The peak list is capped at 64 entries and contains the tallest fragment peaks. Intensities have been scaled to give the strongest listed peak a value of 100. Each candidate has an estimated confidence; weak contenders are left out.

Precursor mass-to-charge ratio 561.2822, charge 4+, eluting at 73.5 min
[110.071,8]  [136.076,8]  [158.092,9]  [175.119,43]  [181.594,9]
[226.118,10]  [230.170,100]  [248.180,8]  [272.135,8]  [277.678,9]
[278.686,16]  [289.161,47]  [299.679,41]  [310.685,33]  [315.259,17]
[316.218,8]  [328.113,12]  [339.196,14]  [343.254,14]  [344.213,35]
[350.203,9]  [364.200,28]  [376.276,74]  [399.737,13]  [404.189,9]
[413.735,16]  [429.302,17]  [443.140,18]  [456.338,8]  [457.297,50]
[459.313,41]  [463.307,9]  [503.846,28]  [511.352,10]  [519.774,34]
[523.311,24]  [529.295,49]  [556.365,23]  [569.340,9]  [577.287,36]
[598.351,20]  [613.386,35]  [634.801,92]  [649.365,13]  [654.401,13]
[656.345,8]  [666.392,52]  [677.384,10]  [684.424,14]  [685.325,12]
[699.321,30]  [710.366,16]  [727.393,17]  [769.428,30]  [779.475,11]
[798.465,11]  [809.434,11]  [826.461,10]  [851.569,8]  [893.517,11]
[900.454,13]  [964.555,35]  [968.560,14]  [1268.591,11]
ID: [+229.1629]-RPDEVPDDDEPAGPM[+15.9949]K[+229.1629]
How sure: confident, 99%
Calculated monoisotopic mass: 2241.0989 Da; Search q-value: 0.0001; Source protein: Neuroplastin (NPTN, A0A0B8RZB8); Species: Sus scrofa
Fragment ions: 226.118 is internal PAG; 230.170 is cleaved tag; 278.686 is y3-64^2; 299.679 is b3^2; 310.685 is y3^2; 328.113 is internal PDD; 339.196 is y4^2; 364.200 is b4^2; 376.276 is y1; 413.735 is b5^2; 443.140 is internal PDDD; 459.313 is y2-64; 519.774 is b7^2; 523.311 is y2; 556.365 is y3-64; 577.287 is b8^2; 598.351 is b3; 613.386 is y4-64; 634.801 is b9^2; 677.384 is y4; 684.424 is y5-64; 699.321 is b10^2; 710.366 is b4-17; 727.393 is b4; 798.465 is a5; 809.434 is b5-17; 826.461 is b5; 1268.591 is b9

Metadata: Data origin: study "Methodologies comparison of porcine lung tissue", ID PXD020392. Source organism: Sus scrofa domesticus. Sample conditions: material: lung tissue; tmt mix: control and hydrogen sulfide inhalation lung samples; fraction: fraction 4. Digestion was done with trypsin. The spectra come from Orbitrap Fusion Lumos, and fragmentation was by HCD.